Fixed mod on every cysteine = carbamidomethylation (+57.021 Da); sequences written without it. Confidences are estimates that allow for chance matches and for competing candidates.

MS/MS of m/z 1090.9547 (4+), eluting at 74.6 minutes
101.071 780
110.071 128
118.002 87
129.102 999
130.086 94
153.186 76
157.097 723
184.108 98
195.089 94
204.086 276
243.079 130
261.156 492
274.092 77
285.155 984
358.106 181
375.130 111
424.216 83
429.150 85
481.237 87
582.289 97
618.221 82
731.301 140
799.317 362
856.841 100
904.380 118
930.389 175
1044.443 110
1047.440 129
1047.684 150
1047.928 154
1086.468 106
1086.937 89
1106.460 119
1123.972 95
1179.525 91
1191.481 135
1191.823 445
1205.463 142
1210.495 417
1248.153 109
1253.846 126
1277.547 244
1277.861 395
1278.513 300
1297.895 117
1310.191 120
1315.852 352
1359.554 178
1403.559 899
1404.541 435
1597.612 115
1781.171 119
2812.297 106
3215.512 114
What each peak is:
immonium Q	101.071
immonium H	110.071
a2	129.102
y1-NH3	130.086
b2	157.097
int GH	195.089
y3	261.156
b3	285.155
int QMD	375.130
y4	424.216
y5	481.237
y6	582.289
b7	731.301
y15^2	799.317
y16^2	856.841
y17-H2O^2	904.380
y9	930.389
precursor-NH3^4	1086.468
y32^3	1191.481
y32^3 iso1	1191.823
y11	1205.463
y33^3	1210.495
y13	1403.559
y15	1597.612
Shortlist: {"GVQMDAEGPCGERPCENGGICFLLDGHPTCDCSTTGYGGK at M+1": 0.85}
Mods: only the fixed ones
Formula: C176H271N53O65S6
Monoisotopic mass: 4358.7854 Da
Matched intensity: 62%
Bonds covered: 13 of 39
Protein match: Neurexin-3 (NRXN3, Q9Y4C0)
Residues: 193-232
Observed mass: 4359.790 Da (M+1 peak)

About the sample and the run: Derived from Homo sapiens. Experimental condition: material: cerebrospinal fluid; method: label-free nanoLC-MS/MS, Q Exactive DDA Top12. The spectra were recorded with HCD fragmentation.